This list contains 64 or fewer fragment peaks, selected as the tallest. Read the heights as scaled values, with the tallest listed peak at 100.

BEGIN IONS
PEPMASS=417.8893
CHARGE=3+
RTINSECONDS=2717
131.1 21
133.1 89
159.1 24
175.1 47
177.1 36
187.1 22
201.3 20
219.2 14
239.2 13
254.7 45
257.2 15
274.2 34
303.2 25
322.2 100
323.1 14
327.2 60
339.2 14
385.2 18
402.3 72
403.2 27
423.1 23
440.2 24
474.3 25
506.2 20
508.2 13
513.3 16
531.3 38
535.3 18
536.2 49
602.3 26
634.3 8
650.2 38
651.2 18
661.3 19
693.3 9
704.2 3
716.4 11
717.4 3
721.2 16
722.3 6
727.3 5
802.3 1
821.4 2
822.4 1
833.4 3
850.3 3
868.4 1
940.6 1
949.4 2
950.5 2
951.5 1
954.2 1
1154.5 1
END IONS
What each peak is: 175.1 = y1 +R; 322.2 = y2 +F; 423.1 = y3 +T; 536.2 = y4 +L; 650.2 = y5 +N; 440.2 = y7²⁺ +TQ; 274.2 = b2 +WS; 187.1 = b3²⁺ +V; 474.3 = b4 +T; 602.3 = b5 +Q; 716.4 = b6 +N; 159.1 = W immonium; 651.2 = y5 13C; 717.4 = b6 13C
Matches:
1. WSVTQNLTFR (confidence 99%)
Chemical formula: C57H86N16O16 | Theoretical neutral mass: 1250.6408 Da | Precursor mass error: +4.2 ppm | Explained intensity: 40% | Cleavages seen: 8 of 9 | Measured neutral mass: 1250.646 Da | Order not fixed by the main ion series: W1-S2

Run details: The protease used was trypsin. Note that the data were acquired on Orbitrap Fusion with HCD fragmentation. Fragment m/z values are accurate only to about 0.5.